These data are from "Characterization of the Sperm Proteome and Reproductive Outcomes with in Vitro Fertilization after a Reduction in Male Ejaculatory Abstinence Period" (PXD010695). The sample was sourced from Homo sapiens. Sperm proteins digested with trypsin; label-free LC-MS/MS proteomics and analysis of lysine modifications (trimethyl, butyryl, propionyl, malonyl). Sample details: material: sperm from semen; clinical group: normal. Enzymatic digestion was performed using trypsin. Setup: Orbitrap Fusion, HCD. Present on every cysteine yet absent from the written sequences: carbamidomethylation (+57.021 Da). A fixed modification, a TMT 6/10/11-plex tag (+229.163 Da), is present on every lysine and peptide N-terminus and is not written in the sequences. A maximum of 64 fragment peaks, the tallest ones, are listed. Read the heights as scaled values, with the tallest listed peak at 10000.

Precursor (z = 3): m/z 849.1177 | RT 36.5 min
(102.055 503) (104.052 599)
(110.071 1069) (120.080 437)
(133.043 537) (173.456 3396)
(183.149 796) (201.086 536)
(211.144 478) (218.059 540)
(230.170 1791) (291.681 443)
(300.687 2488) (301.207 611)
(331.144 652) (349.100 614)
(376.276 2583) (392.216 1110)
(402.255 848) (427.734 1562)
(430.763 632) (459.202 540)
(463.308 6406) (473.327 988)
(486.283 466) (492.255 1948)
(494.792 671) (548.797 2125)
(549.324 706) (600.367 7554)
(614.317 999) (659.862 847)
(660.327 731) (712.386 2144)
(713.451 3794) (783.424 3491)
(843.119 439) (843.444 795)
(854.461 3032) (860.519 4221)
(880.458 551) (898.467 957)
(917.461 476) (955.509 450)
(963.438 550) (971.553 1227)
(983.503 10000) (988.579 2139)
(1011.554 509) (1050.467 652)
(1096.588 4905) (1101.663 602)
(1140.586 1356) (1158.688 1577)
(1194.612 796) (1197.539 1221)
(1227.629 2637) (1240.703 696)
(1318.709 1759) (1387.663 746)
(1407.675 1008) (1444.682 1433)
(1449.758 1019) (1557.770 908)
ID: ATFYAAEIMCGLQFLHSK
Confidence: firm, 99%
Matched intensity: 78%
Bond coverage: 17 of 17
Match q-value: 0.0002
Protein match: Protein kinase C delta type (PRKCD, Q05655)
Residues: 450-467
Protein's organism: Homo sapiens
Precursor neutral mass: 2544.331 Da
Order not fixed by the main ion series: none
Identified fragments:
| m/z | ion |
|---|---|
| 983.503 | b7 |
| 600.367 | y3 |
| 463.308 | y2 |
| 1096.588 | b8 |
| 860.519 | y5 |
| 713.451 | y4 |
| 783.424 | b5 |
| 854.461 | b6 |
| 1227.629 | b9 |
| 376.276 | y1 |
| 300.687 | y3++ |
| 712.386 | b4 |
| 988.579 | y6 |
| 230.170 | tag ion |
| 1318.709 | y9 |
| 1158.688 | y8 |
| 1444.682 | b11 |
| 971.553 | y6-NH3 |
| 110.071 | Imm-H |
| 1449.758 | y10 |
| 1557.770 | b12 |
| 402.255 | b2 |
| 659.862 | y9++ |
| 843.444 | p-NH3+++ |
| 1387.663 | b10 |
| 549.324 | b3 |
| 494.792 | y6++ |
| 331.144 | internal CGL |
| 430.763 | y5++ |
| 349.100 | internal MCG |
| 301.207 | b1 |
| 1101.663 | y7 |
| 104.052 | Imm-M |
| 218.059 | internal CG |
| 459.202 | internal CGLQ |
| 133.043 | Imm-C(cam) |
| 201.086 | internal AE |
| 102.055 | Imm-E |
| 486.283 | y6-NH3++ |
| 955.509 | a7 |
| 291.681 | y3-H2O++ |
| 843.119 | p-H2O+++ |
| 120.080 | Imm-F |